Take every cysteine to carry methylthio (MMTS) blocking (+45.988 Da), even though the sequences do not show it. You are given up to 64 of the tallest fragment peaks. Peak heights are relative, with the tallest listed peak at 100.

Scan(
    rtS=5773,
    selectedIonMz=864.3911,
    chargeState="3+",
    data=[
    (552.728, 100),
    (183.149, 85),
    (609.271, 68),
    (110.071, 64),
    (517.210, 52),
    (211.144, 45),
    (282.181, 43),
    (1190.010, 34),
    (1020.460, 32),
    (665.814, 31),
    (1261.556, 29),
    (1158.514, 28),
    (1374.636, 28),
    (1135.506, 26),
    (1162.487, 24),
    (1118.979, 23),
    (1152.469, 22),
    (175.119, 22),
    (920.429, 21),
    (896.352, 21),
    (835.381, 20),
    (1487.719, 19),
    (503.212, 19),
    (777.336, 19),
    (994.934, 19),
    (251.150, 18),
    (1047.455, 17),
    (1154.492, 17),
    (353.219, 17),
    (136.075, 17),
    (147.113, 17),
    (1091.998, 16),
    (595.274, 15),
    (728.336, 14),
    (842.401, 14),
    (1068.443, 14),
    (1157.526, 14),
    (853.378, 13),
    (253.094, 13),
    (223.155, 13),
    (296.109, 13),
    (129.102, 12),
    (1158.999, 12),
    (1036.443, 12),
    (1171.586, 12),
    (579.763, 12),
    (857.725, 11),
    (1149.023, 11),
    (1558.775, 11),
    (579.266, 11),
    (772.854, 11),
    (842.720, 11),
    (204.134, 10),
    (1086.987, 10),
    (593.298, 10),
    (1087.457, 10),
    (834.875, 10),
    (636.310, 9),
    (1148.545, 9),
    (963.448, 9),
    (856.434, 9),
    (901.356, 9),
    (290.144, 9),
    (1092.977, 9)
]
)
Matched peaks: 147.113 is y1, 296.109 is y2, 853.378 is y7, 1047.455 is y9, 1162.487 is y10, 1261.556 is y11, 1374.636 is y12, 1487.719 is y13, 1558.775 is y14, 896.352 is b7, 517.210 is b8^2+, 552.728 is b9^2+, 609.271 is b10^2+, 665.814 is b11^2+, 772.854 is b13^2+, 1091.998 is b19^2+, 1148.545 is b20^2+, 129.102 is y1-H2O, 110.071 is immonium H
Call: RCEAFGWHAIIVDGHSVEELCK - very strong, 99%
Calculated monoisotopic mass: 2590.1589 Da
Matched intensity: 40%
Bond coverage: 11 of 21
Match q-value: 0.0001
Neutral mass: 2590.151 Da

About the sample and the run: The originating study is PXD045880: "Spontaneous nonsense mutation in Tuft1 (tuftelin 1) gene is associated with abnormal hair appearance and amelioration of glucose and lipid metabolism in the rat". Sample: Rattus norvegicus. Sample details: strain: BXH6 recombinant inbred; material: liver; genotype: Tuft1 nonsense mutant. The proteins underwent trypsin digestion. The instrument in this experiment was Orbitrap Exploris 480; ions were fragmented by HCD.